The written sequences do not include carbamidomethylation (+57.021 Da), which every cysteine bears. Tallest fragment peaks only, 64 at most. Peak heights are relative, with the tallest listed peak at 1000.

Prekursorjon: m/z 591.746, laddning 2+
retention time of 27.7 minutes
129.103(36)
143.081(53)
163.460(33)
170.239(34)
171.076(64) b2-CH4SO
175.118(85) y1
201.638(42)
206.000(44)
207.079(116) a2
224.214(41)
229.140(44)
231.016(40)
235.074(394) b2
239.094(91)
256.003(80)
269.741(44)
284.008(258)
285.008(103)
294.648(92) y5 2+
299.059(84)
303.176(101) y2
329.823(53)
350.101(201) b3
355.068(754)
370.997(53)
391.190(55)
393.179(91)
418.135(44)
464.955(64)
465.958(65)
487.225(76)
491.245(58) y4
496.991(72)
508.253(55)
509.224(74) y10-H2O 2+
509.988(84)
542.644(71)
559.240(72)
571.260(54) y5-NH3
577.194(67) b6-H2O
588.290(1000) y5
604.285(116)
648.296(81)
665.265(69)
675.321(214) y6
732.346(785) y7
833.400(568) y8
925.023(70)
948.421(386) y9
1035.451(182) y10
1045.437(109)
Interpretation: M[Oxidation]SDTGSPGMQR
Est. probability: 99%
Formula: C44H75N15O19S2
Monoisotopic mass: 1181.4805 Da
Share of listed intensity explained: 59%
Backbone bonds with an ion: 9 of 10
Protein match: Kinesin-like protein KIF1B (KIF1B, O60333)
Residues: 1449-1459
Observed mass: 1181.477 Da
Order not fixed by the main ion series: G8-M9

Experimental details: This sample is of Homo sapiens origin. Digestion protease: trypsin. Which fragmentation method? HCD.